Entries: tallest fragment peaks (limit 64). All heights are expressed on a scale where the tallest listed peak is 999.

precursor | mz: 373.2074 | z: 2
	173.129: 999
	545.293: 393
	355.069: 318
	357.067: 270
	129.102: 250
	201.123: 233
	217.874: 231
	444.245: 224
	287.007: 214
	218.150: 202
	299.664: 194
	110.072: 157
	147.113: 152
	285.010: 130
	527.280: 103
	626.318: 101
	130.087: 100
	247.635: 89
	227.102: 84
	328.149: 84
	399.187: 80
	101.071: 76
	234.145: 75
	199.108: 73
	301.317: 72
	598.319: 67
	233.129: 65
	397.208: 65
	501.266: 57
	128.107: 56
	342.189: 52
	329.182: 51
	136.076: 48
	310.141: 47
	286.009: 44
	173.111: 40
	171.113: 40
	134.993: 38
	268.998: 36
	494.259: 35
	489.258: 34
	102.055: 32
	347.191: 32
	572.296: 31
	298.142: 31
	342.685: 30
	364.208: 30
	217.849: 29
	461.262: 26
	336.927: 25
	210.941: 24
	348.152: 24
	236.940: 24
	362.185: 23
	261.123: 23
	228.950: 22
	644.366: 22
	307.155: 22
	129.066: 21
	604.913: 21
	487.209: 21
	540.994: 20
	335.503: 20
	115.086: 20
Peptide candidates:
- TVTPEAK | 0.99
Molecular formula: C32H56N8O12
Monoisotopic mass: 744.4018 Da
Mass error: -2.0 ppm
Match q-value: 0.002
Observed mass: 744.400 Da
Termini: one end was not made by the enzyme
Ion assignments: a2 at 173.129, y5 at 545.293, y1-H2O at 129.102, b2 at 201.123, y4 at 444.245, y2 at 218.150, y1 at 147.113, y5-H2O at 527.280, y1-NH3 at 130.087, PE internal at 227.102, TPE internal at 328.149, TPEA internal at 399.187, TP internal at 199.108, y3-H2O at 329.182, TPE-H2O internal at 310.141, TP-CO internal at 171.113, imm(E) at 102.055, y3 at 347.191, PEA internal at 298.142, y6 at 644.366

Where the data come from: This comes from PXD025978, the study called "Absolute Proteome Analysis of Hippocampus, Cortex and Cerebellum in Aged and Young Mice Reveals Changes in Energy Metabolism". Origin (species): Mus musculus. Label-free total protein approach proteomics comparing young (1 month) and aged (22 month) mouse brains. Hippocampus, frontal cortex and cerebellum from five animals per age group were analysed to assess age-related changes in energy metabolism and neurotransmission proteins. Recorded for this sample: strain: C57BL/10J; extract: SDS lysate, MED FASP LysC and trypsin digest. Digestion of the proteins employed trypsin. Instrument: Q Exactive HF; fragmentation: HCD.